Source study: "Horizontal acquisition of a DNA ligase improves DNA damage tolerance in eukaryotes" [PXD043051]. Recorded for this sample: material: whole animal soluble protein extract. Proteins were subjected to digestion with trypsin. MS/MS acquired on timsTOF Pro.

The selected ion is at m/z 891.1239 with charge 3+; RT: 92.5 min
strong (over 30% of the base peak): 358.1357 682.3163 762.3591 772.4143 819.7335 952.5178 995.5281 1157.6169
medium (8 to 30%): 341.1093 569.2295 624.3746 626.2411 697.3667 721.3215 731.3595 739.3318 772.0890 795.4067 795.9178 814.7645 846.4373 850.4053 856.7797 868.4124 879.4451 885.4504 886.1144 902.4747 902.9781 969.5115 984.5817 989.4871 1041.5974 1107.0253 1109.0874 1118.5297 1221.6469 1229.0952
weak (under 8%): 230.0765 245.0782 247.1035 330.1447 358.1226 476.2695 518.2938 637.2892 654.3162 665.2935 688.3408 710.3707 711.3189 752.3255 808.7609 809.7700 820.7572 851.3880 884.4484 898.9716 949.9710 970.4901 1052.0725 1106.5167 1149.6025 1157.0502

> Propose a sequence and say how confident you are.
DNQPNITVVTKPFVENIEDTLER
Estimated probability: 99%

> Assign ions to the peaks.
b2 (230.0765); ED internal (245.0782); a3 (330.1447); b3-NH3 (341.1093); b3 (358.1357); y4 (518.2938); b5 (569.2295); PNITVV internal (624.3746); a6 (654.3162); b6-NH3 (665.2935); b6 (682.3163); y12++ (731.3595); y6 (762.3591); y13++ (795.4067); y21+++ (814.7645); precursor-NH3+++ (885.4504); b16++ (898.9716); y8 (989.4871); y17++ (995.5281); y18++ (1052.0725); y19++ (1109.0874); y9 (1118.5297); y20++ (1157.6169); y21++ (1221.6469)